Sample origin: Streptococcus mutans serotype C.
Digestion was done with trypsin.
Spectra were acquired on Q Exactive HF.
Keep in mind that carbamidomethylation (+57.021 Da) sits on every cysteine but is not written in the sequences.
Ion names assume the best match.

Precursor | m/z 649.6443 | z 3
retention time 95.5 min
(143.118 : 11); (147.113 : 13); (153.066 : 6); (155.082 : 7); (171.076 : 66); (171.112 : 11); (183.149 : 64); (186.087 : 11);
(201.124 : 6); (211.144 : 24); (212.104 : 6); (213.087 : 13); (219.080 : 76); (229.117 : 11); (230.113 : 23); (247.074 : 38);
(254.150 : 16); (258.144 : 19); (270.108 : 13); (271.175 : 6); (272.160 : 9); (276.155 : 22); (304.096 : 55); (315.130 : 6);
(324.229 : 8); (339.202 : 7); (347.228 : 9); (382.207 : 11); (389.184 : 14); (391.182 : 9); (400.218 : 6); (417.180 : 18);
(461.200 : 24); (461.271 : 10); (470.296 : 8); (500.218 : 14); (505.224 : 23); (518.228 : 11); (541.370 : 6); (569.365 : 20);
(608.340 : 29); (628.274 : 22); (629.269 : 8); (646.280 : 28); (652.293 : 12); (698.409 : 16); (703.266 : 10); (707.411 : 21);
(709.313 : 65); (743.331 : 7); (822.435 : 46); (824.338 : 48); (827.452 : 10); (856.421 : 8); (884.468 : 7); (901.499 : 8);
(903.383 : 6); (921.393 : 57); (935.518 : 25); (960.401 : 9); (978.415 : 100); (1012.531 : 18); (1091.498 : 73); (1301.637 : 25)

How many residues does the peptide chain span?
Number of residues: 18.

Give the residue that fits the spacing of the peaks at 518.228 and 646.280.
The observed gap, 128.052, agrees with the residue mass of glutamine (Q), 128.059.

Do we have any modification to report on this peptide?
None.

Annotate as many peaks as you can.
| m/z | ion |
|---|---|
| 147.113 | y1 |
| 276.155 | y2 |
| 391.182 | y3 |
| 505.224 | y4 |
| 652.293 | y5 |
| 709.313 | y6 |
| 824.338 | y7 |
| 921.393 | y8 |
| 461.200 | y8++ |
| 978.415 | y9 |
| 1091.498 | y10 |
| 1301.637 | y12 |
| 247.074 | b2 |
| 304.096 | b3 |
| 417.180 | b4 |
| 518.228 | b5 |
| 646.280 | b6 |
| 743.331 | b7 |
| 856.421 | b8 |
| 258.144 | y2-H2O |
| 903.383 | y8-H2O |
| 960.401 | y9-H2O |
| 500.218 | b5-H2O |
| 628.274 | b6-H2O |
| 219.080 | a2 |
| 389.184 | a4 |
| 143.118 | int(GL-CO) |
| 155.082 | int(GP) |
| 171.112 | int(GL) |
| 183.149 | int(PI-CO) |
| 211.144 | int(PI) |
| 212.104 | int(TQ-H2O) |
| 213.087 | int(PD) |
| 230.113 | int(TQ) |
| 254.150 | int(GLT-H2O) |
| 270.108 | int(GPD) |
| 272.160 | int(GLT) |
| 324.229 | int(PIL) |
| 339.202 | int(QPI) |
| 400.218 | int(GLTQ) |

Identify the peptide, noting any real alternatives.
DMGLTQPILGPDGFNDEK
P(correct): 99%
Likely also present: KLDLVEEGQLDVFNSLK (3+, m/z 649.69): y3 347.228, y4 461.271, b4 470.296, b5 569.365, y5 608.340, b6 698.409, y6 707.411, y7 822.435, b7 827.452, b8 884.468, y8 935.518, b9 1012.531